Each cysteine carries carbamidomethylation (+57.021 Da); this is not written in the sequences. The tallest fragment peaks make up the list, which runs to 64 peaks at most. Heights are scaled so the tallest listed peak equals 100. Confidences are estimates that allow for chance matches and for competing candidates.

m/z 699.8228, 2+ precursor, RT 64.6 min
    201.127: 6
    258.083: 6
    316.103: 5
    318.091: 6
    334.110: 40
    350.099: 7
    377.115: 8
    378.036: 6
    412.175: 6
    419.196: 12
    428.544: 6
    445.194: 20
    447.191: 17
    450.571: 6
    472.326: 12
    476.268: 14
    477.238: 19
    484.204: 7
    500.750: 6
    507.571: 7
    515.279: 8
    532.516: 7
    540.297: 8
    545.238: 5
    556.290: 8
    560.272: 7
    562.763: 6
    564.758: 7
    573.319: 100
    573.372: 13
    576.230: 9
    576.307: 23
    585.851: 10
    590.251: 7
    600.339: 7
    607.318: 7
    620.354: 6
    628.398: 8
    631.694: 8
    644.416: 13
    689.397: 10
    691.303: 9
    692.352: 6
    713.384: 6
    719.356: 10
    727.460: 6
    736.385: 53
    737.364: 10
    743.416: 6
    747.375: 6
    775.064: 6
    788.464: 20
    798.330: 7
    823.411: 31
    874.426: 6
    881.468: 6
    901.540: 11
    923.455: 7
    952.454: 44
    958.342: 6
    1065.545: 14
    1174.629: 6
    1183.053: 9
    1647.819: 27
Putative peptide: MSDLESYPAVMR [confident, 99%]
Precursor error: -0.6 ppm
Cleavages seen: 6 of 11
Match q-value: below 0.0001
Source protein: Chromatin structure-remodeling complex subunit snf21 (snf21, Q9UTN6)
Precursor neutral mass: 1397.631 Da
Annotated peaks: [(334.110, "b3"), (419.196, "a4"), (445.194, "internal-SDLE"), (447.191, "b4"), (476.268, "y4"), (556.290, "y5-NH3"), (573.319, "y5"), (576.230, "b5"), (691.303, "precursor-NH3++"), (719.356, "y6-NH3"), (736.385, "y6"), (823.411, "y7"), (952.454, "y8"), (1065.545, "y9")]

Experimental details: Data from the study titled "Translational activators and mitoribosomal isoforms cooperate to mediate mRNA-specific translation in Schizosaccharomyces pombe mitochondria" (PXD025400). Sample origin: Schizosaccharomyces pombe 927. Sample conditions: material: mitochondria; extract: anti-cMyc immunoprecipitate. Peptides were generated by digestion with trypsin. Run on timsTOF Pro.